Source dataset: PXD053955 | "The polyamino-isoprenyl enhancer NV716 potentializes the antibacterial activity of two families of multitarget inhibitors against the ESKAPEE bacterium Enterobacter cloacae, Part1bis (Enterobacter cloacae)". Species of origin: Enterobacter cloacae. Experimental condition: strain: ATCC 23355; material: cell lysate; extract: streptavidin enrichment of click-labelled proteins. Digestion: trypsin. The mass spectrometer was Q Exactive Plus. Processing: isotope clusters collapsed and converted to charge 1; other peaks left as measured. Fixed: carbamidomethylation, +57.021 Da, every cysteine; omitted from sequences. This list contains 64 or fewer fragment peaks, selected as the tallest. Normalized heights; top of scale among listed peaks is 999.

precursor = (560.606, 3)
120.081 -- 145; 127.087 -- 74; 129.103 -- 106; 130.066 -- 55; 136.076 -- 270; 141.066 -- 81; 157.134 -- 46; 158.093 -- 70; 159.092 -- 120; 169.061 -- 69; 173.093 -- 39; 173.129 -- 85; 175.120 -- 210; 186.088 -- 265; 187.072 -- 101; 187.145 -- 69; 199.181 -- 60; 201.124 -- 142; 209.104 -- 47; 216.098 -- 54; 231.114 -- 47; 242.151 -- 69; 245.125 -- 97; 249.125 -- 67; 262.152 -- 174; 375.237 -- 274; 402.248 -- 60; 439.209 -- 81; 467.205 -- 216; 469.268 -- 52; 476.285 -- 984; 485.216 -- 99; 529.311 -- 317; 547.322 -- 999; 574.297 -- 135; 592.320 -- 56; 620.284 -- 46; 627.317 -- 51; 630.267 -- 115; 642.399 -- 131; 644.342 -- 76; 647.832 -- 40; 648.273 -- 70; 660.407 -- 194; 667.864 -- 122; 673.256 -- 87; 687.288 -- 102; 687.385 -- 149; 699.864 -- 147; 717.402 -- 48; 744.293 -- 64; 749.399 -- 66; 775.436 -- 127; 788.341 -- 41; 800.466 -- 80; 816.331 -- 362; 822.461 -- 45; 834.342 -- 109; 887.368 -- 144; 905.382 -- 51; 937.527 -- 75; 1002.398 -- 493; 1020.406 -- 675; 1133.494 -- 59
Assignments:
- y1, 175.120
- y2, 262.152
- y3, 375.237
- y4, 476.285
- y5, 547.322
- y6, 660.407
- y7, 775.436
- b4, 485.216
- b5, 648.273
- b7, 834.342
- b8, 905.382
- b9, 1020.406
- b10, 1133.494
- y1-NH3, 158.093
- y2-NH3, 245.125
- y5-H2O, 529.311
- y6-H2O, 642.399
- b4-H2O, 467.205
- b5-H2O, 630.267
- b6-H2O, 687.288
- b7-H2O, 816.331
- b8-H2O, 887.368
- b9-H2O, 1002.398
- a2, 249.125
- a5, 620.284
- int GE-H2O, 169.061
- int AT, 173.093
- int LS-CO, 173.129
- int GE, 187.072
- int LS, 201.124
- int AH, 209.104
- F immonium, 120.081
- Y immonium, 136.076
Proposed sequence: EFAHYGEADLATLSR
Confidence in the match: 0.99
Other contenders: nothing close
Mods: none
Molecular formula: C74H110N20O25
Cleavages seen: 10 of 14
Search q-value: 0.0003
Protein match: Na(+)-translocating NADH-quinone reductase subunit A (nqrA, A0A7H8U8J3)
Position in protein: 101-115
Residues the ladder does not order: E1-H4, G6-E7